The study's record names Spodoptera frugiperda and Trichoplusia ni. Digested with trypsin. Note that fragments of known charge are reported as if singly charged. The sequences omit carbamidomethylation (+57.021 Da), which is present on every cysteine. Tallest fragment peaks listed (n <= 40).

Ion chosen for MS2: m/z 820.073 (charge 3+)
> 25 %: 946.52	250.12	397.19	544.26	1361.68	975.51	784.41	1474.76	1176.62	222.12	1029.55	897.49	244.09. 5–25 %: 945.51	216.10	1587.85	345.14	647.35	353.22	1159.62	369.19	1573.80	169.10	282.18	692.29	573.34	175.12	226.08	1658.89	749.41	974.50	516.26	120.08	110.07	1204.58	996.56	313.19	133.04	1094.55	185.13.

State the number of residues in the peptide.
A total of 22 residues.

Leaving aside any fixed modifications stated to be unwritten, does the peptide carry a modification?
No modifications to list.

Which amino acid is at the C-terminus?
Arginine, R.

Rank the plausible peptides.
NECDPALALLSDYVLHSSANLR
Chance of being right: 0.99

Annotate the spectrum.
175.12: y1
647.35: y6
784.41: y7
897.49: y8
996.56: y9
1159.62: y10
1361.68: y12
1474.76: y13
1587.85: y14
1658.89: y15
244.09: b2
226.08: b2-H2O
216.10: a2
282.18: int(PAL)
353.22: int(PALA)
110.07: imm H
133.04: imm C(cam)